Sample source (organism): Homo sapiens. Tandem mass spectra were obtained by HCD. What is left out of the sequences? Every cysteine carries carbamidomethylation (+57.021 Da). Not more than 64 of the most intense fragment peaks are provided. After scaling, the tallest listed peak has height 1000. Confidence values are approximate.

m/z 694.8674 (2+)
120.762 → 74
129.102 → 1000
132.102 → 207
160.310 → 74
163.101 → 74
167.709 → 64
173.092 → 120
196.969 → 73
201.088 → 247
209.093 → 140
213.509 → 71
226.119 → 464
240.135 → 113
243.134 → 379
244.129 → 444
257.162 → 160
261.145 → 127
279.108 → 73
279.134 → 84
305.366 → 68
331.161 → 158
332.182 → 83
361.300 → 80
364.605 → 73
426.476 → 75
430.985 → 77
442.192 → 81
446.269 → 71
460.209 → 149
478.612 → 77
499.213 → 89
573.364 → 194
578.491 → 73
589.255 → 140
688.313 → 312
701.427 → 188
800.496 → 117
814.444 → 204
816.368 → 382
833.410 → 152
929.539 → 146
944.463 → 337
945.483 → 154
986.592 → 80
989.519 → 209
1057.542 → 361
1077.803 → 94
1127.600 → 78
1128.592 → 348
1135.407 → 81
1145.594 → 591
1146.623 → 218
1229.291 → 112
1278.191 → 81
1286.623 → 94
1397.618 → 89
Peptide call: DKSEEVQKIAEL [0.99]
PTMs: none | Theoretical neutral mass: 1387.7195 Da | Explained intensity: 59% | Bond coverage: 10 of 11 | Protein match: Desmoplakin (DSP, P15924) | Residues: 942-953
Annotation: 132.102 y_1; 173.092 internal AE-CO; 201.088 internal AE; 226.119 b_2-H2O; 243.134 y_2-H2O; 244.129 b_2; 257.162 internal QK; 261.145 y_2; 331.161 b_3; 332.182 y_3; 442.192 b_4-H2O; 460.209 b_4; 573.364 y_5; 589.255 b_5; 688.313 b_6; 701.427 y_6; 800.496 y_7; 816.368 b_7; 929.539 y_8; 944.463 b_8; 1057.542 b_9; 1127.600 y_10-H2O; 1128.592 b_10; 1145.594 y_10